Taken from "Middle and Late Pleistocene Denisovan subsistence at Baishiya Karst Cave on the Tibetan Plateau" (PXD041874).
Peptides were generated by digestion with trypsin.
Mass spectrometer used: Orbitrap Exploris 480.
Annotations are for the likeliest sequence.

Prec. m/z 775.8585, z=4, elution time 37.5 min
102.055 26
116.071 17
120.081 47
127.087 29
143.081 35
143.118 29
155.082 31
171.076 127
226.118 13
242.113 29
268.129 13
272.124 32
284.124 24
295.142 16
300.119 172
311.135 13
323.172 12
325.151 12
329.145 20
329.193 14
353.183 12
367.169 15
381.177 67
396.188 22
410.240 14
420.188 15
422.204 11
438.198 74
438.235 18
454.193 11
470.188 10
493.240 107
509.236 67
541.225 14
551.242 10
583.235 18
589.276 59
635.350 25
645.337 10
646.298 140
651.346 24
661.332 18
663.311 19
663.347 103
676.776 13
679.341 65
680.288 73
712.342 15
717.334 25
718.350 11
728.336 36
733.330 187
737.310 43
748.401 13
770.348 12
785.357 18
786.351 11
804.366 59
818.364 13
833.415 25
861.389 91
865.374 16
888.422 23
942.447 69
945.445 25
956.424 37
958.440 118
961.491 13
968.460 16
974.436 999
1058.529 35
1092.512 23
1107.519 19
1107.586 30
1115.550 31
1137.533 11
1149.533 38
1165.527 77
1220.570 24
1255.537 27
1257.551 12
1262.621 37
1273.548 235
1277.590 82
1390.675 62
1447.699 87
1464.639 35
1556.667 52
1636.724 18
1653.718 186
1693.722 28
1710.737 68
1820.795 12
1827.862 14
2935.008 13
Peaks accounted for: 329.193 -> y3; 589.276 -> y5; 295.142 -> y5^2; 646.298 -> y6; 733.330 -> y7; 367.169 -> y7^2; 804.366 -> y8; 861.389 -> y9; 974.436 -> y10; 1273.548 -> y13; 1556.667 -> y16; 1653.718 -> y17; 1710.737 -> y18; 438.235 -> b5; 679.341 -> b8; 833.415 -> b10; 1058.529 -> b12; 1115.550 -> b13; 1262.621 -> b14; 1390.675 -> b15; 1447.699 -> b16; 1827.862 -> b20; 786.351 -> y8-18; 956.424 -> y10-18; 1255.537 -> y13-18; 818.364 -> y17-18^2; 1693.722 -> y18-17; 1820.795 -> y19-18; 323.172 -> b4-18; 661.332 -> b8-18; 143.118 -> a2; 410.240 -> a5; 651.346 -> a8; 127.087 -> internal GP-28; 143.081 -> internal P[+15.9949]G-28; 155.082 -> internal GP; 171.076 -> internal P[+15.9949]G; 226.118 -> internal PQ; 242.113 -> internal P[+15.9949]GA; 268.129 -> internal P[+15.9949]GP; 284.124 -> internal PGE; 300.119 -> internal GEP[+15.9949]; 325.151 -> internal GPP[+15.9949]G; 329.145 -> internal P[+15.9949]GAS; 381.177 -> internal P[+15.9949]GPP[+15.9949]; 396.188 -> internal P[+15.9949]GAPG; 438.198 -> internal P[+15.9949]GPP[+15.9949]G; 454.193 -> internal PGEP[+15.9949]G; 470.188 -> internal P[+15.9949]GEP[+15.9949]G; 493.240 -> internal PP[+15.9949]GAPG; 509.236 -> internal P[+15.9949]GPP[+15.9949]GA; 541.225 -> internal P[+15.9949]GEP[+15.9949]GA; 551.242 -> internal PPGEP[+15.9949]G; 583.235 -> internal PGEP[+15.9949]GE; 102.055 -> E immonium; 120.081 -> F immonium
Assignment: GLP[+15.9949]GPP[+15.9949]GAPGPQGFQGPPGEP[+15.9949]GEP[+15.9949]GASGP[+15.9949]M[+15.9949]GPR
Reliability: very low, 35%
Lower-ranked matches: GLP[+15.9949]GPPGAP[+15.9949]GPQGFQGPPGEP[+15.9949]GEP[+15.9949]GASGP[+15.9949]M[+15.9949]GPR [very low, 30%]
The doubt is over which residue is modified.
Precursor neutral mass: 3099.405 Da